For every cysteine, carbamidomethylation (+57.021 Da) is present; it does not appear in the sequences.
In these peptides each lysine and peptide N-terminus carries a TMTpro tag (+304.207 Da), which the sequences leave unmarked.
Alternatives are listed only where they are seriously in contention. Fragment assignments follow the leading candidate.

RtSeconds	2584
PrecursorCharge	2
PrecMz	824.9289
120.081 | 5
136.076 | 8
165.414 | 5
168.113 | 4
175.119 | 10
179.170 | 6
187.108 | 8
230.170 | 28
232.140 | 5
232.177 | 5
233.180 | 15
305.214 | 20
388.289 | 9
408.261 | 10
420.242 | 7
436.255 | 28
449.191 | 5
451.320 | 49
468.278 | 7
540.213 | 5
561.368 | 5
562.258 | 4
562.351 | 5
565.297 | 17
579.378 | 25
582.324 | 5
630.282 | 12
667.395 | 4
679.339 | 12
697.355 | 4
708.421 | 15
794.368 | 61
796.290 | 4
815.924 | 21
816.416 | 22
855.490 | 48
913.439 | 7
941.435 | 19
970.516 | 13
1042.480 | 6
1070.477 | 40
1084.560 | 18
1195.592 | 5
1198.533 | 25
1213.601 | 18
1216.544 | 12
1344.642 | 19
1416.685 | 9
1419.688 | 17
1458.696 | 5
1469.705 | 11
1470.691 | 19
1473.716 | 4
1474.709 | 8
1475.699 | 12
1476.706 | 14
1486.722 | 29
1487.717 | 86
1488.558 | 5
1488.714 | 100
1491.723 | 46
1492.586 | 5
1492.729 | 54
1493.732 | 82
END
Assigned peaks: y1 +K at 451.32, y2 +Q at 579.38, y3 +E at 708.42, y4 +F at 855.49, y5 +D at 970.52, y6 +N at 1084.56, y7 +E at 1213.60, b1 +M at 436.26, b2 +E at 565.30, b3 +N at 679.34, b4 +D at 794.37, b5 +F at 941.44, b6 +E at 1070.48, b7 +Q at 1198.53, y2-H2O at 561.37, y2-NH3 at 562.35, y7-H2O at 1195.59, a1 at 408.26, a5 at 913.44, a6 at 1042.48, precursor-H2O^2 at 815.92, precursor-NH3^2 at 816.42, Imm-F at 120.08, cleaved tag at 305.21
Leading candidate: MENDFEQK
Estimated probability: 0.99
Calculated mass: 1647.8424 Da
Precursor mass error: +0.5 ppm
Intensity explained: 41%
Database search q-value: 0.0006
Protein: Protein diaphanous homolog 1 (Diaph1, O08808)
Residues: 496-503
Species: Mus musculus
Neutral mass: 1647.843 Da
Residues the ladder does not order: none

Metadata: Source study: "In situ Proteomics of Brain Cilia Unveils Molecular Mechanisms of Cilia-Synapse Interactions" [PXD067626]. The sample under study is from Mus musculus. Streptavidin bead enrichment of biotinylated proteins, on-bead trypsin digestion, TMTpro labelling, pooling, high-pH reversed-phase fractionation (6 or 12 fractions); nanoLC on Accucore C18 with FAIMS on Orbitrap Exploris 480 or Ascend, HCD MS2. The sample: extract: streptavidin-enriched biotinylated proteins; fraction: fraction 3. Cleavage enzyme: trypsin. The method of fragmentation was HCD.